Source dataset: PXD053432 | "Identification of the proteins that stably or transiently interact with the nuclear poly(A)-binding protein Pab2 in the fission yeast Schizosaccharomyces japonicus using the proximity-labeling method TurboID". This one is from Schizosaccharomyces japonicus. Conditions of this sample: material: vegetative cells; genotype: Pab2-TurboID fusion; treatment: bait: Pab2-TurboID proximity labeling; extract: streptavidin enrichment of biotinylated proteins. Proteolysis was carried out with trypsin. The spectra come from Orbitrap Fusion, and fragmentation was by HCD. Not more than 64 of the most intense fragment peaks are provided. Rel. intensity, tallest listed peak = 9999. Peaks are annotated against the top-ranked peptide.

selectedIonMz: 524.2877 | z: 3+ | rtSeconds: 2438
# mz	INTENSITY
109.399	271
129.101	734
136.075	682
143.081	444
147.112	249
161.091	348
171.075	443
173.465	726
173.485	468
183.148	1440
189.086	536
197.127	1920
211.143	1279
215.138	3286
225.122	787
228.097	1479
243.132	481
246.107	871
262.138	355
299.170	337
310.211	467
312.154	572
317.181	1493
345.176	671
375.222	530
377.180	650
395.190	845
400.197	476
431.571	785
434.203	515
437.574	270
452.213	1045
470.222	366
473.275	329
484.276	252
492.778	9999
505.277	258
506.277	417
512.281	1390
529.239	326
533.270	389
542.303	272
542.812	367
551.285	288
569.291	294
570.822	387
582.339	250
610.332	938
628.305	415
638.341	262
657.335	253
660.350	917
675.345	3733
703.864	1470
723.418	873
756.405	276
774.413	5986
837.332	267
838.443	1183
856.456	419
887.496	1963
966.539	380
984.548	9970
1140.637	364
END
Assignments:
147.112	y1 +K
262.138	y2 +D
375.222	y3 +L
512.281	y4 +H
675.345	y5 +Y
774.413	y6 +V
887.496	y7 +I
984.548	y8 +P
492.778	y8(2+)
1140.637	y10 +GV
570.822	y10(2+)
243.132	b2 +EL
129.101	y1-H2O
657.335	y5-H2O
756.405	y6-H2O
966.539	y8-H2O
225.122	b2-H2O
312.154	b3-H2O
470.222	b5-H2O
569.291	b6-H2O
703.864	b13-H2O(2+)
215.138	a2
161.091	internal ST-CO
171.075	internal ST-H2O
183.148	internal PI-CO
189.086	internal ST
197.127	internal VP
211.143	internal PI
228.097	internal STG-H2O
246.107	internal STG
310.211	internal VPI
345.176	internal STGV
400.197	internal VYH
473.275	internal PIVY
529.239	internal YHLD
610.332	internal PIVYH
723.418	internal PIVYHL
136.075	Imm-Y
Best match: ELSTGVPIVYHLDK, confident, 99%
Modifications: none
Elemental formula: C72H115N17O22
Monoisotopic mass: 1569.8403 Da
Mass error: +0.6 ppm
Intensity explained: 80%
Bonds covered: 10 of 13
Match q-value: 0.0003
Organism: Schizosaccharomyces japonicus
Residues whose order the peaks leave open: E1-L2, S3-T4, G5-V6